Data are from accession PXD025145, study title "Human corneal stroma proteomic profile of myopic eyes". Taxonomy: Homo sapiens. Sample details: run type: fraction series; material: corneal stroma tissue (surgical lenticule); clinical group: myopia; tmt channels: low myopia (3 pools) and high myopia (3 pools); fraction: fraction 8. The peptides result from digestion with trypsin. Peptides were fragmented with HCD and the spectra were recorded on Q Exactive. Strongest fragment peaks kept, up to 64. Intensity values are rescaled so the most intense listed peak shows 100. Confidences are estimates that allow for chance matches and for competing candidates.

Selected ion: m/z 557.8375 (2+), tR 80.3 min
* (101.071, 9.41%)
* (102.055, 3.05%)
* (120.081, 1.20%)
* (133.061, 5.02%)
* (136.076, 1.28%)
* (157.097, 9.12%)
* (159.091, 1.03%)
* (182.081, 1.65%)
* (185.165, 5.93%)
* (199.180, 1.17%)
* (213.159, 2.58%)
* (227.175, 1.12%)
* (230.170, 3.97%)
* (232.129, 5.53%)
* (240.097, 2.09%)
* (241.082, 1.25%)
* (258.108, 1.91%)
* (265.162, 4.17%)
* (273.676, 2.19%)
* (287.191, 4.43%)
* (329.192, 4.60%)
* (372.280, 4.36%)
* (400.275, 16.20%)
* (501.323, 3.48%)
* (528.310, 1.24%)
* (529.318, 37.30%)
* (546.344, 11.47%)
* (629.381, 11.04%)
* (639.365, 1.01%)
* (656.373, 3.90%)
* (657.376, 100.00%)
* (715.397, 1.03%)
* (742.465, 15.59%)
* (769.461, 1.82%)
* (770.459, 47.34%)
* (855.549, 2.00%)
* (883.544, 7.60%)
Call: [+229.1629]-GLEQLLVGG (0.99)
Modified residues: a TMT 6/10/11-plex tag on the N-terminus | Monoisotopic mass: 1113.6597 Da | Explained intensity: 89% | Bond coverage: 7 of 8 | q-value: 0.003 | Species: Homo sapiens | Specificity: one end was not made by the enzyme | Order taken from the database: none
Ion assignments: 133.061 = y2; 232.129 = y3; 715.397 = y7; 287.191 = b1; 400.275 = b2; 529.318 = b3; 657.376 = b4; 770.459 = b5; 883.544 = b6; 639.365 = b4-18; 372.280 = a2; 501.323 = a3; 629.381 = a4; 742.465 = a5; 855.549 = a6; 157.097 = int VG; 185.165 = int LV-28; 199.180 = int LL-28; 213.159 = int LV; 227.175 = int LL; 240.097 = int EQ-18; 258.108 = int EQ; 101.071 = imm. Q; 102.055 = imm. E; 230.170 = whole tag